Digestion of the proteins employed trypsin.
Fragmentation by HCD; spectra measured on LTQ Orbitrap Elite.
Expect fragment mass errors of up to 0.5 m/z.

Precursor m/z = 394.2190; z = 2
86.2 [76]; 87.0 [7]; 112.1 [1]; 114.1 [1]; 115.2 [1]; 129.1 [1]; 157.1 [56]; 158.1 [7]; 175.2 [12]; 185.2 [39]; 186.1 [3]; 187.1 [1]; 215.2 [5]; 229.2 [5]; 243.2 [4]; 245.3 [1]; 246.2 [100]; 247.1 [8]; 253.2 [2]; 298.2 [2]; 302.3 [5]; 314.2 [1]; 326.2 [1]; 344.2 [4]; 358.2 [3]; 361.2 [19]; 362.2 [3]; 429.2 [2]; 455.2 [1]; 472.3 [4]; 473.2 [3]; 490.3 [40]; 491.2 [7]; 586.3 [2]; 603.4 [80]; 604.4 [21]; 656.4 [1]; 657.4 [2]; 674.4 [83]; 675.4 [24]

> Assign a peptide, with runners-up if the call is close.
- IAIEDAR, probability 98%

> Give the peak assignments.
{"246.2": "y2", "674.4": "y6", "603.4": "y5", "157.1": "a2 or y1-H2O", "490.3": "y4", "185.2": "b2", "675.4": "y6 13C", "604.4": "y5 13C", "361.2": "y3", "175.2": "y1", "491.2": "y4 13C", "229.2": "y2-NH3", "302.3": "y5++", "344.2": "y3-NH3", "472.3": "y4-H2O", "362.2": "y3 13C", "586.3": "y5-NH3"}

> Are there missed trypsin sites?
Zero missed sites.

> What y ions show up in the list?
y1, y2, y3, y4, y5 and y6.